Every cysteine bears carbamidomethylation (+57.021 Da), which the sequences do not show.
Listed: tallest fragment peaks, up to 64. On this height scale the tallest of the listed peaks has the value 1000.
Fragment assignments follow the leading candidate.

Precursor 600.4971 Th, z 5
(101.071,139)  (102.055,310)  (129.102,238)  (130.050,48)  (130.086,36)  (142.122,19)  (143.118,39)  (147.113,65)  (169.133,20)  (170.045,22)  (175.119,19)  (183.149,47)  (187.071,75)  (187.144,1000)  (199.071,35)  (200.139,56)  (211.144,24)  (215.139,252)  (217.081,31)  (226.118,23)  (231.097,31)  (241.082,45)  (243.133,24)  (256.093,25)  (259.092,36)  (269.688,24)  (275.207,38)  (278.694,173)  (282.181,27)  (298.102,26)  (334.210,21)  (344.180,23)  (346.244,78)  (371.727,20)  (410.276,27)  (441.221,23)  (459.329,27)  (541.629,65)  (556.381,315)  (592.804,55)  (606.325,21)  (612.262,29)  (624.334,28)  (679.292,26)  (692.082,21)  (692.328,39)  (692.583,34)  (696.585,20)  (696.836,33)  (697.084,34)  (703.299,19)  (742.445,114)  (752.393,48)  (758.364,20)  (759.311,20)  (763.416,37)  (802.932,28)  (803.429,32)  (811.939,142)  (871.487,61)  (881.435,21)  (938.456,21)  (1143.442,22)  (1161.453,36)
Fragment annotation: [(147.113, "y1+"), (275.207, "y2+"), (346.244, "y3+"), (459.329, "y4+"), (556.381, "y5+"), (278.694, "y5++"), (742.445, "y7+"), (371.727, "y7++"), (871.487, "y8+"), (763.416, "y14++"), (811.939, "y15++"), (541.629, "y15+++"), (215.139, "b2+"), (344.180, "b3+"), (129.102, "y1-H2O+"), (130.086, "y1-NH3+"), (334.210, "y6-H2O++"), (802.932, "y15-H2O++"), (803.429, "y15-NH3++"), (679.292, "b12-H2O++"), (187.144, "a2+"), (183.149, "int(PI-CO)"), (187.071, "int(EG)"), (199.071, "int(SE-H2O)"), (200.139, "int(KA)"), (211.144, "int(PI)"), (217.081, "int(SE)"), (231.097, "int(ET)"), (241.082, "int(EE-H2O)"), (243.133, "int(LE)"), (259.092, "int(EE)"), (282.181, "int(PIA)"), (410.276, "int(PIAK)"), (624.334, "int(PPKAET)"), (101.071, "imm. Q"), (102.055, "imm. E")]
Assignment: TLEENKEEEGSEPPKAETQEGEPIAKK selected as M+1
Assignment confidence: 0.90
Could also be: n/a
Elemental formula: C126H205N33O51; Theoretical neutral mass: 2996.4462 Da; Intensity explained: 83%; Protein: Peptidyl-prolyl cis-trans isomerase E (PPIE, Q9UNP9); Location: 109-135; Observed mass: 2997.449 Da (M+1 peak); Residues whose order the peaks leave open: T1-L2, E4-E12, P14-Q19, G21-E22

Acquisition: Origin (species): Homo sapiens. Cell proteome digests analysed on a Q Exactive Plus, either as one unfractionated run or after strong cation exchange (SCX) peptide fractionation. Sample conditions: method: strong cation exchange fractionation; extract: strong cation exchange peptide fraction; fraction: SCX fraction 4. Digestion: trypsin. Precursors were fragmented using HCD.